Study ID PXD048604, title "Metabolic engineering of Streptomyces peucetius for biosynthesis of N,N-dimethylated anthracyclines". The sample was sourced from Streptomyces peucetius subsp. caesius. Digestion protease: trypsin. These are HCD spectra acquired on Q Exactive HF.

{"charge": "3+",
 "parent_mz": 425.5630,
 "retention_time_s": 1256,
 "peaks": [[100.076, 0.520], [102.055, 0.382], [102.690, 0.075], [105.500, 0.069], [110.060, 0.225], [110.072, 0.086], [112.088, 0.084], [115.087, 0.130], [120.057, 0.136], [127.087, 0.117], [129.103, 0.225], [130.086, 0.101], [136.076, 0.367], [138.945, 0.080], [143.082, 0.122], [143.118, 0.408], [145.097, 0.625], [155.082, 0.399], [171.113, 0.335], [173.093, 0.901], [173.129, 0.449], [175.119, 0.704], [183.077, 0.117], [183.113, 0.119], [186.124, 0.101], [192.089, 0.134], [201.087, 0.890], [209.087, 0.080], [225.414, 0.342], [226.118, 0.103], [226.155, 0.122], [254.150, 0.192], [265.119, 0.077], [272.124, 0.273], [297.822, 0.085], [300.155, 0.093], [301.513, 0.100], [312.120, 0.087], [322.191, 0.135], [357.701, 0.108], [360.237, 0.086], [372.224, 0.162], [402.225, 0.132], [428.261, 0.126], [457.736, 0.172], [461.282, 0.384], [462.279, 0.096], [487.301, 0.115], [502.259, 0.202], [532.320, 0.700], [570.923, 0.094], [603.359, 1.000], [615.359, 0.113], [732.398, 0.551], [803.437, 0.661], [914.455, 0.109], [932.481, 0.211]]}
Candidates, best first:
- ATVAEAEAATK[+57.0215]R	0.90
PTMs: carbamidomethylation on K11; Chemical formula: C52H91N17O20; Theoretical neutral mass: 1273.6626 Da; Mass error: +3.6 ppm; Matched intensity: 68%; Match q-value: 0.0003; Protein match: Large ribosomal subunit protein bL17 (rplQ, A0ABY6IA28); Residues: 124-135; Species: Streptomyces peucetius
Ions assigned: 102.06 E immonium | 112.09 R-NH3 immonium | 115.09 AA-CO internal | 143.08 AA internal | 143.12 VA-CO internal | 145.10 a2 | 155.08 b2-H2O | 171.11 VA internal | 173.09 b2 | 175.12 y1 | 183.08 AE-H2O internal | 201.09 AE internal | 254.15 b3-H2O | 272.12 AEA internal | 300.16 VAE internal | 357.70 y6-H2O^2 | 360.24 y2 | 402.23 y7^2 | 457.74 y8-H2O^2 | 461.28 y3 | 502.26 y9^2 | 532.32 y4 | 603.36 y5 | 732.40 y6 | 803.44 y7 | 914.46 y8-H2O | 932.48 y8